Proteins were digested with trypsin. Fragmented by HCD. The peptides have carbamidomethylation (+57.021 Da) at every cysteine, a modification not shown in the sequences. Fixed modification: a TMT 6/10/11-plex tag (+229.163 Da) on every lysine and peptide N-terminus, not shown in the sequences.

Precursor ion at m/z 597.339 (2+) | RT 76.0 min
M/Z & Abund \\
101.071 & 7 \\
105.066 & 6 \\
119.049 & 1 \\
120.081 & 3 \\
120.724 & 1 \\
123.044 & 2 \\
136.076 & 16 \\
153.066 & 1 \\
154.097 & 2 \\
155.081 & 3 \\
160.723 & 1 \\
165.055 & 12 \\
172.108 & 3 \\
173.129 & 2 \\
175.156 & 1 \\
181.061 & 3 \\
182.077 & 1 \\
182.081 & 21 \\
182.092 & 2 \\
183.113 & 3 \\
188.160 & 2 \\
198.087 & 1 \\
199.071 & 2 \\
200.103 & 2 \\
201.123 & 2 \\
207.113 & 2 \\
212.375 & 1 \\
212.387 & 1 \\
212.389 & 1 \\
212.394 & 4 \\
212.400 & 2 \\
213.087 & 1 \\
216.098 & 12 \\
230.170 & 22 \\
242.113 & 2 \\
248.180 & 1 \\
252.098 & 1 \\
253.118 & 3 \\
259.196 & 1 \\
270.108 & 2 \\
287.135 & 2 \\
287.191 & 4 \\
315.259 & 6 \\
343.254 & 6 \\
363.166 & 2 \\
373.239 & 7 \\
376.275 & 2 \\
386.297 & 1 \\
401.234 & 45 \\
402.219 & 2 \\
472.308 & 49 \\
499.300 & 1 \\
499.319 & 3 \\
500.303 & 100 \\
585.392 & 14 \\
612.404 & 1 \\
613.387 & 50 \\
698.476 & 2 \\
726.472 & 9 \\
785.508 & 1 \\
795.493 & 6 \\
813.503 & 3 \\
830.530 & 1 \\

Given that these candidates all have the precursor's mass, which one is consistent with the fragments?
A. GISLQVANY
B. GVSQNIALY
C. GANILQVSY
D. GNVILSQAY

Answer: D

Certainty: 0.99
Peaks accounted for:
182.081 → y1
253.118 → y2
287.191 → b1
401.234 → b2
500.303 → b3
613.387 → b4
726.472 → b5
813.503 → b6
363.166 → y3-H2O
795.493 → b6-H2O
259.196 → a1
373.239 → a2
472.308 → a3
585.392 → a4
698.476 → a5
785.508 → a6
172.108 → QA-CO internal
173.129 → LS-CO internal
183.113 → LS-H2O internal
198.087 → SQ-H2O internal
200.103 → QA internal
201.123 → LS internal
216.098 → SQ internal
287.135 → SQA internal
101.071 → Imm-Q
136.076 → Imm-Y
230.170 → intact tag